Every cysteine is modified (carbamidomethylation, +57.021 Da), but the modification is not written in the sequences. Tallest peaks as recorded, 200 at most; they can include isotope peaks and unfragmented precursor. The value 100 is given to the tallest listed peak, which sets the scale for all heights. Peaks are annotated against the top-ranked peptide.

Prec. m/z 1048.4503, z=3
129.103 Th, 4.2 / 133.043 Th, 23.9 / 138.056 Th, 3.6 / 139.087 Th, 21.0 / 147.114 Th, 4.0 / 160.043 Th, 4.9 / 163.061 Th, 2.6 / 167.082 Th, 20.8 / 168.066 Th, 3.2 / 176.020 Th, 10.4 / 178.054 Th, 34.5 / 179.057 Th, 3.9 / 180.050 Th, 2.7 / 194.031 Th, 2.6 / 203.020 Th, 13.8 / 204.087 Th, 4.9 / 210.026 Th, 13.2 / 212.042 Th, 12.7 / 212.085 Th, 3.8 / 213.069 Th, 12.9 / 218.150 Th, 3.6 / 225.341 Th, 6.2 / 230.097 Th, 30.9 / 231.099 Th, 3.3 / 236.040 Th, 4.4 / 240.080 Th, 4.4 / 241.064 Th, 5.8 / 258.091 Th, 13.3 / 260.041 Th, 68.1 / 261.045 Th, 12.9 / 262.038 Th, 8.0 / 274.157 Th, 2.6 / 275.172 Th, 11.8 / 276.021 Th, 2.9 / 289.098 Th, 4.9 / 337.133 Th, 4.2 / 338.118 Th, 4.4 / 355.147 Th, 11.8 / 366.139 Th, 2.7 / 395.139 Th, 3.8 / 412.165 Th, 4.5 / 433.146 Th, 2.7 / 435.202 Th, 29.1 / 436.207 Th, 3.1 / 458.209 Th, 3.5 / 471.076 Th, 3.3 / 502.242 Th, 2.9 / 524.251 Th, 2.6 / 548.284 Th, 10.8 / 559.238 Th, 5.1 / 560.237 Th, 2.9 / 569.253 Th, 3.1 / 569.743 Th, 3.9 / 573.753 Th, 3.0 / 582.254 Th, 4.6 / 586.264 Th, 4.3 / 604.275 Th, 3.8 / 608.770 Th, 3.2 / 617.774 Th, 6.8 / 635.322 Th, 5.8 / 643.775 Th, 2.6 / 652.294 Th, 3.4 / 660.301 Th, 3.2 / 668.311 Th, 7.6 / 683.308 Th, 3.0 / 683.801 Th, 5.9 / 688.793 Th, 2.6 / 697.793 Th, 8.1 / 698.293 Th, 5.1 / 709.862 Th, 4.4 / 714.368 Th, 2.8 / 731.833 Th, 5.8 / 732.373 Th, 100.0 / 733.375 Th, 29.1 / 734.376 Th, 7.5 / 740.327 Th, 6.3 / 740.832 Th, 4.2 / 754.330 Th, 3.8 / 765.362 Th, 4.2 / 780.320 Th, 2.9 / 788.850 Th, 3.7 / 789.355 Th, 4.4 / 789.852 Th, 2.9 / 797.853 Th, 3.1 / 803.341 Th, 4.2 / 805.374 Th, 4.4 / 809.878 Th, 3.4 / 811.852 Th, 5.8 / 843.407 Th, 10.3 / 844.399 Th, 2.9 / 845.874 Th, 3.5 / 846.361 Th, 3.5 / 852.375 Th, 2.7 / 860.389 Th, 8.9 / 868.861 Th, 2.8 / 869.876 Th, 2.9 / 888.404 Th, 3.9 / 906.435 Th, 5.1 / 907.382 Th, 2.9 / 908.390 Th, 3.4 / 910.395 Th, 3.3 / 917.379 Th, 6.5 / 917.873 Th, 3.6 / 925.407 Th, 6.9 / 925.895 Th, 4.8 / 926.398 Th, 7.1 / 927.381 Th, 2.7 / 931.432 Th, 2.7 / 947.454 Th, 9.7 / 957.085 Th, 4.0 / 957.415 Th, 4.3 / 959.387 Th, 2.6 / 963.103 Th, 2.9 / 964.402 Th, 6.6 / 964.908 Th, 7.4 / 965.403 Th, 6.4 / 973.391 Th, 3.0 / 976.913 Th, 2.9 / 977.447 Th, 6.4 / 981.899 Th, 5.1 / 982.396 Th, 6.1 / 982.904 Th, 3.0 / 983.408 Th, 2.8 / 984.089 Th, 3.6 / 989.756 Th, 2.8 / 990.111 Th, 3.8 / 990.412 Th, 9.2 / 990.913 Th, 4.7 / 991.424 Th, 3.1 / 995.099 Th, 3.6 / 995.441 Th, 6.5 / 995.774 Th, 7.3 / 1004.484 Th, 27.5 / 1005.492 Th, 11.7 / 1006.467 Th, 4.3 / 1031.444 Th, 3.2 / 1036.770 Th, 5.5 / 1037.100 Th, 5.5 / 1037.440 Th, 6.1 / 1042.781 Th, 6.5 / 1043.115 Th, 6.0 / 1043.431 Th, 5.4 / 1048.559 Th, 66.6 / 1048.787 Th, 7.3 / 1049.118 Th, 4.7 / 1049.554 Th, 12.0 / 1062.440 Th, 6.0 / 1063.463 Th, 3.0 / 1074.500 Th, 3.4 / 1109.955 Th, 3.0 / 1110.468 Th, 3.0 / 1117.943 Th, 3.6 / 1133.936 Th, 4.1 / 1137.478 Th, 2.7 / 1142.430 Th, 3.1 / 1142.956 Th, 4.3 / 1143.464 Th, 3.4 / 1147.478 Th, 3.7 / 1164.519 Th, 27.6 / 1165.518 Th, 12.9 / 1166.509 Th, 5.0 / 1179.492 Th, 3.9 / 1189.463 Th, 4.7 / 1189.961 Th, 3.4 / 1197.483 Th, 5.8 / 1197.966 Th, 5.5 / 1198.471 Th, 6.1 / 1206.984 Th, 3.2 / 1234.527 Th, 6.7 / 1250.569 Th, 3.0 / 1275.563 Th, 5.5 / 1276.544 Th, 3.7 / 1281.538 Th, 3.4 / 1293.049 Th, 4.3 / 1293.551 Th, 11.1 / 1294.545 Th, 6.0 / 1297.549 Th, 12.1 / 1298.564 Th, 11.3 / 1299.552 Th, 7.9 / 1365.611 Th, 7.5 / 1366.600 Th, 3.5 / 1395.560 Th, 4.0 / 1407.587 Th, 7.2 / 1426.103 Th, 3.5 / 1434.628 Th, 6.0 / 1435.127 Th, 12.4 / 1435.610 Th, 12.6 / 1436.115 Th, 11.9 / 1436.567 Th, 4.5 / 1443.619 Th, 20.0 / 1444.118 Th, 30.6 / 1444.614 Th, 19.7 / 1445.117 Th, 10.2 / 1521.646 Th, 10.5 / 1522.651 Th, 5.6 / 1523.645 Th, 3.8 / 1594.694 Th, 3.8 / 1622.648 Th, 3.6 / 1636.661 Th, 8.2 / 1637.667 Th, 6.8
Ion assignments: 147.114 is y1 +K, 218.150 is y2 +A, 275.172 is y3 +G, 435.202 is y4 +C, 548.284 is y5 +L, 635.322 is y6 +S, 732.373 is y7 +P, 947.454 is y9 +SQ, 1004.484 is y10 +G, 1164.519 is y11 +C, 1293.551 is y12 +E, 1407.587 is y13 +N, 1521.646 is y14 +N, 1636.661 is y15 +D, 1109.955 is y20²⁺, 1293.049 is y23²⁺ +TQH, 1443.619 is y26²⁺ +PGF, 995.099 is y27³⁺ +P, 258.091 is b2 +CP, 355.147 is b3 +P, 412.165 is b4 +G, 559.238 is b5 +F, 925.407 is b8 +TQH, 1062.440 is b9 +H, 582.254 is b10²⁺ +T, 1234.527 is b11 +A, 617.774 is b11²⁺, 697.793 is b12²⁺ +C, 754.330 is b13²⁺ +I, 811.852 is b14²⁺ +D, 868.861 is b15²⁺ +N, 925.895 is b16²⁺ +N, 990.412 is b17²⁺ +E, 129.103 is y1-H2O, 714.368 is y7-H2O, 843.407 is y8-NH3, 1147.478 is y11-NH3, 1275.563 is y12-H2O, 1276.544 is y12-NH3, 1434.628 is y26-H2O²⁺, 1435.127 is y26-NH3²⁺, 240.080 is b2-H2O, 337.133 is b3-H2O, 907.382 is b8-H2O, 908.390 is b8-NH3, 573.753 is b10-NH3²⁺, 608.770 is b11-H2O²⁺, 688.793 is b12-H2O²⁺, 803.341 is b14-NH3²⁺, 917.379 is b16-NH3²⁺, 981.899 is b17-NH3²⁺, 1133.936 is b20-NH3²⁺, 1197.483 is b21-H2O²⁺, 1197.966 is b21-NH3²⁺, 1426.103 is b25-H2O²⁺, 133.043 is a1, 230.097 is a2, 1042.781 is precursor-NH3³⁺, 289.098 is internal CGA, 458.209 is internal PSLC, 586.264 is internal PSLCGA, 668.311 is internal PGFTQH, 231.099 is a2 isotope, 436.207 is y4 isotope, 560.237 is b5 isotope, 698.293 is b12²⁺ isotope, 733.375 is y7 isotope, 734.376 is y7 2nd isotope, 917.873 is b16-NH3²⁺ isotope, 926.398 is b16²⁺ isotope, 982.396 is b17-NH3²⁺ isotope, 982.904 is b17-NH3²⁺ 2nd isotope, 983.408 is b17-NH3²⁺ 3rd isotope, 990.913 is b17²⁺ isotope, 995.441 is y27³⁺ isotope, 995.774 is y27³⁺ 2nd isotope, 1005.492 is y10 isotope, 1043.115 is precursor-NH3³⁺ isotope, 1165.518 is y11 isotope, 1198.471 is b21-NH3²⁺ isotope, 1294.545 is y12 isotope, 1444.118 is y26²⁺ isotope, 1444.614 is y26²⁺ 2nd isotope, 1445.117 is y26²⁺ 3rd isotope, 1522.651 is y14 isotope, 1523.645 is y14 2nd isotope, 1637.667 is y15 isotope
ID: CPPGFTQHHTACIDNNECGSQPSLCGAK
Confidence: 0.99
Runners-up: none in contention
Formula: C127H195N41O45S4 | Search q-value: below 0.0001 | From protein: Fibrillin-2 (FBN2, P35556) | Protein positions: 2558-2585 | Order not fixed by the main ion series: T6-H8, S20-Q21

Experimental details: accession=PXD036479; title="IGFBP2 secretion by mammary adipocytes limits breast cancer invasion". Sample origin: Homo sapiens. Sample conditions: material: conditioned medium; extract: GFP-trap immunoprecipitation after DTBP cross-linking. Peptides were generated by digestion with trypsin. Instrument = Q Exactive HF; fragmentation = HCD.